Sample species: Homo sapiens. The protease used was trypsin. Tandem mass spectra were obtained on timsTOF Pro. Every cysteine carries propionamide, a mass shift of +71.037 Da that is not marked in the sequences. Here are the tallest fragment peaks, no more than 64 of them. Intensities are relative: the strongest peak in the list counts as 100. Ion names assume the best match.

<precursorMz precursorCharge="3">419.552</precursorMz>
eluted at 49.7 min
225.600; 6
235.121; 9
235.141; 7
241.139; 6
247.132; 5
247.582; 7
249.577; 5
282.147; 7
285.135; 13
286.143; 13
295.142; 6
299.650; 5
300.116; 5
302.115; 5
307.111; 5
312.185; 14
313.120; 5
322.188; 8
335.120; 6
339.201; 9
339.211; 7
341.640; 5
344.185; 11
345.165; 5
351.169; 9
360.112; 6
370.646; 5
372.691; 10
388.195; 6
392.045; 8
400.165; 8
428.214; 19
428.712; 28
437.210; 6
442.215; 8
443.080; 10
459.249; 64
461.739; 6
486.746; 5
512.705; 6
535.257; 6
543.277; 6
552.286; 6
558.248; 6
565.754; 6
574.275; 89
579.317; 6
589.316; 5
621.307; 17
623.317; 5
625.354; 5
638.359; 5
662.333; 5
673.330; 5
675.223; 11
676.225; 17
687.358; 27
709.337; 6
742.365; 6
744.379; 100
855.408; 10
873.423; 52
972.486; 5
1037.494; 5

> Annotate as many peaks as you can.
459.249 (y3); 574.275 (y4); 687.358 (y5); 344.185 (y5^2); 744.379 (y6); 372.691 (y6^2); 873.423 (y7); 437.210 (y7^2); 972.486 (y8); 486.746 (y8^2); 442.215 (y3-NH3); 855.408 (y7-H2O); 428.214 (y7-H2O^2); 552.286 (b6-H2O); 285.135 (int(FH))

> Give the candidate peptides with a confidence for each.
GNLVEGLDFHR
Match probability: 0.99

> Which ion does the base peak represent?
The identity of the m/z 744.379 peak is y6: the last 6 residues (GLDFHR), charge 1+.